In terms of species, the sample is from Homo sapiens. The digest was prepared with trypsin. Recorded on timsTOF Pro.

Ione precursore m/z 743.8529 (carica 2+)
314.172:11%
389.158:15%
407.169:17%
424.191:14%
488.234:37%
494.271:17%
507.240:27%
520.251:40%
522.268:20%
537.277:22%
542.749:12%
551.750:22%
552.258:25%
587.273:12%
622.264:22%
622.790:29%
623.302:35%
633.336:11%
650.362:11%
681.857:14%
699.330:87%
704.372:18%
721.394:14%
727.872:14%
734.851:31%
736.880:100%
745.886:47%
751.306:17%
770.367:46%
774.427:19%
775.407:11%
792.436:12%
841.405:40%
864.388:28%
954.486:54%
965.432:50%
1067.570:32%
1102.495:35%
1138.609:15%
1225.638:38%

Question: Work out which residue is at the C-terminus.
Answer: Residue: arginine (R).

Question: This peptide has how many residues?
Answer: It has 13 residues.

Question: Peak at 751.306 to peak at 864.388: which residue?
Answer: Measured gap 113.082 versus residue mass 113.084: a match to leucine or isoleucine (L/I).

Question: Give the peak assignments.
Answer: 314.172 is b3, 424.191 is y7-NH3++, 494.271 is a5, 507.240 is y4, 522.268 is b5, 542.749 is y9-H2O++, 551.750 is y9++, 587.273 is y10++, 622.264 is y5, 622.790 is y11++, 734.851 is precursor-H2O++, 751.306 is y6, 864.388 is y7, 965.432 is y8, 1102.495 is y9

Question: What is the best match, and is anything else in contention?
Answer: LEAAHTLEDC[+71.0371]ASR 99%

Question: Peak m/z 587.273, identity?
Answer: m/z 587.273 represents y10++, namely the last 10 residues (AHTLEDCASR), charge 2+.

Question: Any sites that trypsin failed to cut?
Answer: No, none.

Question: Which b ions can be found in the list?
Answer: b3 and b5.

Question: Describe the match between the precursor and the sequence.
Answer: Since the calculated m/z is 743.8514, the error works out to +2.1 ppm.